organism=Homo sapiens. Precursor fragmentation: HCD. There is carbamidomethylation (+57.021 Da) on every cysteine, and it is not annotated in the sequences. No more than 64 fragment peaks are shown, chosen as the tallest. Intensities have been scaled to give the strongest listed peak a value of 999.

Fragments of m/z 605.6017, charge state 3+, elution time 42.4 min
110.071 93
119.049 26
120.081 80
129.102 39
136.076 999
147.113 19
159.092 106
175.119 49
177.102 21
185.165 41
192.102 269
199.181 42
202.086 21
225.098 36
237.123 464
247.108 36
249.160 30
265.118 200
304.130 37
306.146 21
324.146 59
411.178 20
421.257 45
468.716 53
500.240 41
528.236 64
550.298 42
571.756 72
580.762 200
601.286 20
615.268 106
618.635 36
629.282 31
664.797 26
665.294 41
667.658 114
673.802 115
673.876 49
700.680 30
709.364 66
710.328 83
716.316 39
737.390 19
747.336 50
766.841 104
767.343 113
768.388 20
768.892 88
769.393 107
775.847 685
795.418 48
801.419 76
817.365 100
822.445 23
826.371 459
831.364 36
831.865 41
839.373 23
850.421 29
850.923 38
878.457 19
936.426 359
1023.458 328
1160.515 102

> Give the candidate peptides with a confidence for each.
  YTGFWHSPECEFVR, probability 0.99

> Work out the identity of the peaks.
mz,ion
110.071,H immonium
120.081,F immonium
136.076,Y immonium
159.092,W immonium
175.119,y1
225.098,int(HS)
237.123,a2
247.108,b2-H2O
265.118,b2
304.130,b3-H2O
306.146,int(TGF)
324.146,int(WH)
411.178,int(WHS)
421.257,y3
468.716,y7(2+)
528.236,int(GFWH)
550.298,y4
571.756,y9-H2O(2+)
580.762,y9(2+)
664.797,y10-H2O(2+)
665.294,y10-NH3(2+)
673.802,y10(2+)
710.328,y5
747.336,y11(2+)
766.841,y12-H2O(2+)
767.343,y12-H2O(2+) M+1
775.847,y12(2+)
817.365,y13-H2O(2+)
826.371,y13(2+)
839.373,y6
936.426,y7
1023.458,y8
1160.515,y9

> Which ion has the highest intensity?
m/z 136.076 is identified as Y immonium, representing the immonium ion of tyrosine.

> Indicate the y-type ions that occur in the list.
y1, y3, y4, y5, y6, y7, y8, y9, y10, y11, y12 and y13.

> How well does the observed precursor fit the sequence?
Calculation gives m/z 605.6034, hence an error of -2.7 ppm.

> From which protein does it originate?
Argininosuccinate synthase (ASS1, P00966), residues 322 to 335.